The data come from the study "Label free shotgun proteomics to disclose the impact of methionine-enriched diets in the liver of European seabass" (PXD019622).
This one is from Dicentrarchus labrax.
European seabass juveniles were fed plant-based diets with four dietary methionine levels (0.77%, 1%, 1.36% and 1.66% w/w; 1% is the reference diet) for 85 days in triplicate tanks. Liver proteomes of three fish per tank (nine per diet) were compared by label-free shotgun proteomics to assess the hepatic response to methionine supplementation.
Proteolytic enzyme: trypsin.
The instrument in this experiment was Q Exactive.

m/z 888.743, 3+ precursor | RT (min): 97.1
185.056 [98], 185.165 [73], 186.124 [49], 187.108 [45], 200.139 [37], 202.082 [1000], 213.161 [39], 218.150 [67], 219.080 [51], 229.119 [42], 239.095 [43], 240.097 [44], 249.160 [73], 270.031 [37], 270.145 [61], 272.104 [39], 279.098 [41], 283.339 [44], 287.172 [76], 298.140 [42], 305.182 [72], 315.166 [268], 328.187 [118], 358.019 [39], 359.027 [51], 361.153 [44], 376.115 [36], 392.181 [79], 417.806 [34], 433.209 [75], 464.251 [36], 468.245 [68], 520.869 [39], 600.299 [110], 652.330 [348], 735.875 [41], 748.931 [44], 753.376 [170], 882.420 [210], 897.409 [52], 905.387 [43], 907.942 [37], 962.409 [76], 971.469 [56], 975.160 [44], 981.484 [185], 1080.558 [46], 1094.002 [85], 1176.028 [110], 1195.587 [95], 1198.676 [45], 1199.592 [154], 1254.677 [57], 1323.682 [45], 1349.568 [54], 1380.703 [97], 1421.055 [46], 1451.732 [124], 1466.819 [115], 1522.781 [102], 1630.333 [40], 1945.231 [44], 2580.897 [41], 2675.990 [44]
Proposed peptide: SNLYDMEASMAAGKDVVETPSYSAK (99%)
Modifications: none
Molecular formula: C113H178N28O42S2
Monoisotopic mass: 2663.2095 Da
Share of listed intensity explained: 65%
Protein match: Vitellogenin domain-containing protein (apobb.1, A0A8C4GX89)
Species: Dicentrarchus labrax
Precursor neutral mass: 2663.207 Da
Stretches of unproven order: S1-N2, D5-M10, P20-S21, A24-K25
Fragment matches: 185.06 is b2-NH3 | 186.12 is internal GK | 200.14 is y2-H2O | 202.08 is b2 | 218.15 is y2 | 219.08 is internal SM | 229.12 is internal VE | 279.10 is internal YD | 287.17 is a3 | 298.14 is b3-NH3 | 305.18 is y3 | 315.17 is b3 | 328.19 is internal VVE | 361.15 is internal ASMA | 376.12 is internal DME | 392.18 is internal LYD | 468.25 is y4 | 652.33 is y6 | 753.38 is y7 | 882.42 is y8 | 981.48 is y9 | 1080.56 is y10 | 1094.00 is y21^2+ | 1195.59 is y11 | 1323.68 is y12 | 1380.70 is y13 | 1451.73 is y14 | 1522.78 is y15